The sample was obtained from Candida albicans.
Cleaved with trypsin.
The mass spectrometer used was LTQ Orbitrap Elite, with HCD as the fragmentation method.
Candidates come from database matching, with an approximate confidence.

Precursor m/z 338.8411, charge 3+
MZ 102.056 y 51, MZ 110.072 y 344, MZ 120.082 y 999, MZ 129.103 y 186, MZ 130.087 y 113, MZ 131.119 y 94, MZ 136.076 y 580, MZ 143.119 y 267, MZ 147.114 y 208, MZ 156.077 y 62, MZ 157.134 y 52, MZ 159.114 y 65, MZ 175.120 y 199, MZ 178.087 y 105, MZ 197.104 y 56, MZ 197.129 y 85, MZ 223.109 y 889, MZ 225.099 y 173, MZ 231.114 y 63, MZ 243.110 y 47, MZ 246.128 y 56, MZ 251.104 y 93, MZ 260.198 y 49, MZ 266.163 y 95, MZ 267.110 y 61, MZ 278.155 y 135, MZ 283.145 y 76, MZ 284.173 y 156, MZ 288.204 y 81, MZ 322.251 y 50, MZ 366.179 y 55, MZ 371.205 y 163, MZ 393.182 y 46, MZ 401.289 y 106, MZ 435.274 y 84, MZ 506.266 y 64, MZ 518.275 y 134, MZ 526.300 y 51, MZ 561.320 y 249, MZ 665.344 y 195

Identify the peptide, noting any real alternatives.
VSYFFSHK
Probability: 99%
Alternative assignments: nothing close

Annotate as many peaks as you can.
H immonium (110.072); F immonium (120.082); y1-H2O (129.103); y1-NH3 (130.087); Y immonium (136.076); y1 (147.114); a2 (159.114); SH-CO internal (197.104); SY-CO internal (223.109); SH internal (225.099); SY internal (251.104); y2-H2O (266.163); y2 (284.173); y3 (371.205); y4 (518.275); y5 (665.344)

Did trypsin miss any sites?
The peptide contains none.

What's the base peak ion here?
The annotation at m/z 120.082 is F immonium, which stands for the immonium ion of phenylalanine.

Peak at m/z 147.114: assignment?
The ion observed at m/z 147.114 is y1. It represents the last residue (K), charge 1+.